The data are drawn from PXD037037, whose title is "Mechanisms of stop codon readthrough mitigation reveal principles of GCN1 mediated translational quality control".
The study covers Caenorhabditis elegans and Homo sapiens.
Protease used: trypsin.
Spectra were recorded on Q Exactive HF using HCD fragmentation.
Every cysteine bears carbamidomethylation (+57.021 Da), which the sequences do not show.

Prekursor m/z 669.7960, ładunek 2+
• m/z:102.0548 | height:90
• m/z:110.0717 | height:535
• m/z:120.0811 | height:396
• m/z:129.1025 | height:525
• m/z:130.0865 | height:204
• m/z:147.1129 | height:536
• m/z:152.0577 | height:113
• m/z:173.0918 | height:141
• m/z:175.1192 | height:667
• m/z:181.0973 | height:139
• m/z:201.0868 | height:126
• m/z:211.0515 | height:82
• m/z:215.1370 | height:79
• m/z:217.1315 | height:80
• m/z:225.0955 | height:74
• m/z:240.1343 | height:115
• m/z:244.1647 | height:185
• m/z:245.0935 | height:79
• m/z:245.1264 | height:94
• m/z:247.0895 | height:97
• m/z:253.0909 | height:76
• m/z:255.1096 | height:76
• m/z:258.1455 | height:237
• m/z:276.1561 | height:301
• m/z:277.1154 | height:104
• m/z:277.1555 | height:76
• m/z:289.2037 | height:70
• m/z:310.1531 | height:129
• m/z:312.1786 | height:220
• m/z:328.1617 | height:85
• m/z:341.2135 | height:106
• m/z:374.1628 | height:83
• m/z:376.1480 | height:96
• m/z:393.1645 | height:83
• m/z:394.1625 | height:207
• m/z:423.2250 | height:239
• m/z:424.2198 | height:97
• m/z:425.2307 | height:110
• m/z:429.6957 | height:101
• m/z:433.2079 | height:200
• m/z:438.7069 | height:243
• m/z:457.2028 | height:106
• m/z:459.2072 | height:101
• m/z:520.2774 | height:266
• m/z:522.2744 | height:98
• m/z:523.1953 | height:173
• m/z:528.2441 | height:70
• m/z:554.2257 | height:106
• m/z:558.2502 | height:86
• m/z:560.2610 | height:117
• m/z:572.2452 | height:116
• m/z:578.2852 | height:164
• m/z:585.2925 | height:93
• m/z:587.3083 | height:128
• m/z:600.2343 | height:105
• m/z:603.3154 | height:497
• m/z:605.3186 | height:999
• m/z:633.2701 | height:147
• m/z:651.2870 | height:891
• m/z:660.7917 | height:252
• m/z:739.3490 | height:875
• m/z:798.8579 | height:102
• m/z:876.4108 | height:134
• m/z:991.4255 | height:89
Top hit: EAFDHPNSEHR (99%)
Elemental formula: C56H79N19O20 | Bond coverage: 7 of 10 | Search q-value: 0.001 | Protein match: UBX domain-containing protein 3 (ubxn-3, H2L056) | Protein positions: 320-330 | Taxon: Caenorhabditis elegans | Precursor neutral mass: 1337.577 Da
Fragment annotation: 739.3490 = y6, 175.1192 = y1, 110.0717 = imm H, 120.0811 = imm F, 660.7917 = parent-H2O++, 438.7069 = y7++, 312.1786 = y2, 173.0918 = a2, 876.4108 = y7, 201.0868 = b2, 572.2452 = a5, 600.2343 = b5, 429.6957 = y7-H2O++, 102.0548 = a1, 991.4255 = y8, 528.2441 = y4